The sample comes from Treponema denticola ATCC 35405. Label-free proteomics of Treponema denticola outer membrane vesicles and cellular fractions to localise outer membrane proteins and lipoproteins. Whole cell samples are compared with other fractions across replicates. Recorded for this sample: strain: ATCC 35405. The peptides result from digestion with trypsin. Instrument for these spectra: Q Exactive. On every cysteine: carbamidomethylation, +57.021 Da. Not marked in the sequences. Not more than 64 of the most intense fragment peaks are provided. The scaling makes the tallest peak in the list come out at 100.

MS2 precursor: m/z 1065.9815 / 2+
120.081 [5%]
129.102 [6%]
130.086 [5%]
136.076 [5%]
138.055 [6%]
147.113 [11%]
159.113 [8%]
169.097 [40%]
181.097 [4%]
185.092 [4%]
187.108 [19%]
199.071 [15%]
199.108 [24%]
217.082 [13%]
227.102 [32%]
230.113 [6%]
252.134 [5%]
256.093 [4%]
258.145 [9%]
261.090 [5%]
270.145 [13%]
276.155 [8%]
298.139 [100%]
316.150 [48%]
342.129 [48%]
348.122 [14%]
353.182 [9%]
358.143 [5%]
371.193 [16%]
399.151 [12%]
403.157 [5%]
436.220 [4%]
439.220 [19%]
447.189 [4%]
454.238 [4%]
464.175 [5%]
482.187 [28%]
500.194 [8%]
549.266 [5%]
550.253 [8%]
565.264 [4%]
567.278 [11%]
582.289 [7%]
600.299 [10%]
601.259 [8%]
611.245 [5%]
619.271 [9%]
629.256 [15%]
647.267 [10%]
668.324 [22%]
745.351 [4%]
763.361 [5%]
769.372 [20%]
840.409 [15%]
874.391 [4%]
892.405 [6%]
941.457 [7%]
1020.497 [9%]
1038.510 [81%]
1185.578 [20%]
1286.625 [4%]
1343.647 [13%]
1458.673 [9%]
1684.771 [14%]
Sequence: VSEMPEDGTFPTATTQYEK, very strong
Mods: none
Error: +1.0 ppm
Share of listed intensity explained: 85%
Bonds covered: 16 of 18
From protein: Pyruvate ferredoxin/flavodoxin oxidoreductase family protein (TDE_0665, Q73PY0)
Location: 664-682
Organism: Treponema denticola
Order not fixed by the main ion series: V1-S2, P5-E6
Explained peaks:
298.139: b3-H2O
1038.510: y9
342.129: int. PED
316.150: b3
169.097: b2-H2O
227.102: int. PE
199.108: int. PT
668.324: y5
1185.578: y10
769.372: y6
439.220: y3
187.108: b2
371.193: int. PTAT
840.409: y7
199.071: int. SE-H2O
1684.771: y15
348.122: int. SEM
270.145: int. PTA
217.082: int. SE
1343.647: y12
399.151: int. PEDG
567.278: y4
147.113: y1
600.299: int. PTATTQ
647.267: int. PEDGTF
1020.497: y9-H2O
258.145: y2-H2O
1458.673: y13
276.155: y2
550.253: y4-NH3
500.194: int. PEDGT
159.113: a2
941.457: y8
230.113: int. TQ
129.102: y1-H2O
130.086: y1-NH3
252.134: int. PTA-H2O
136.076: Y immonium
549.266: y4-H2O
120.081: F immonium
358.143: int. EMP
261.090: int. EM
1286.625: y11
447.189: b4
181.097: int. PT-H2O